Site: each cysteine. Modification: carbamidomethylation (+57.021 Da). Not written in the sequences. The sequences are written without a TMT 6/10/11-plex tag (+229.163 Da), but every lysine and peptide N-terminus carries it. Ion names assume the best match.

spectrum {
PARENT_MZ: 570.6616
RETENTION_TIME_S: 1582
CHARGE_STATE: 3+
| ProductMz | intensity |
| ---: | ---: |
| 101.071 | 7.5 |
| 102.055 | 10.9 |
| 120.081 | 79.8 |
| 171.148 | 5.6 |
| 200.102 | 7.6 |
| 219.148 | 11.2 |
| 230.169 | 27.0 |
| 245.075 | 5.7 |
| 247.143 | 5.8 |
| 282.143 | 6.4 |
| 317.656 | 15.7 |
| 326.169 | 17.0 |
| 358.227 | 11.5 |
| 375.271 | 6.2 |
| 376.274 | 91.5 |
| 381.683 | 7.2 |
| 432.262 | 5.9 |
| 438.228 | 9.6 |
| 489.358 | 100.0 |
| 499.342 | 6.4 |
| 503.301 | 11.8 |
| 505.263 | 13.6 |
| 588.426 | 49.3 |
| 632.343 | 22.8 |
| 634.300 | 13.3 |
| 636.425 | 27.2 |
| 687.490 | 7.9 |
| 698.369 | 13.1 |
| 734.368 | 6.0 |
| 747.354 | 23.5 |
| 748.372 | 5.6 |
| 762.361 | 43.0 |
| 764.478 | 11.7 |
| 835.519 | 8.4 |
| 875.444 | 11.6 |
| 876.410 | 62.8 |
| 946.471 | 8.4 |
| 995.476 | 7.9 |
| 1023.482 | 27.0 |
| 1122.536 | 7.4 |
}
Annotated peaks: 376.274 [y1], 489.358 [y2], 636.425 [y3], 764.478 [y4], 835.519 [y5], 358.227 [b1], 505.263 [b2], 634.300 [b3], 762.361 [b4], 875.444 [b5], 734.368 [a4], 200.102 [int AQ], 101.071 [imm(Q)], 102.055 [imm(E)], 120.081 [imm(F)], 230.169 [intact tag]
Shortlist:
1. QM[+15.9949]EQIAQFLK (confidence 99%)
PTMs: oxidation on M2; Calculated mass: 1708.9588 Da; Precursor error: +2.5 ppm; Intensity explained: 57%; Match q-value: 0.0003; Protein's organism: Gallus gallus

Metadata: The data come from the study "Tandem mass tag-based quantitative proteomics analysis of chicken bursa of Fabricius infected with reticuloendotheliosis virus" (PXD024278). The sample originates from Gallus gallus. Conditions of this sample: strain: specific-pathogen-free chicken; material: bursa of Fabricius; fraction: 5. Proteins were cut into peptides with trypsin. The instrument in this experiment was Q Exactive Plus; ions were fragmented by HCD.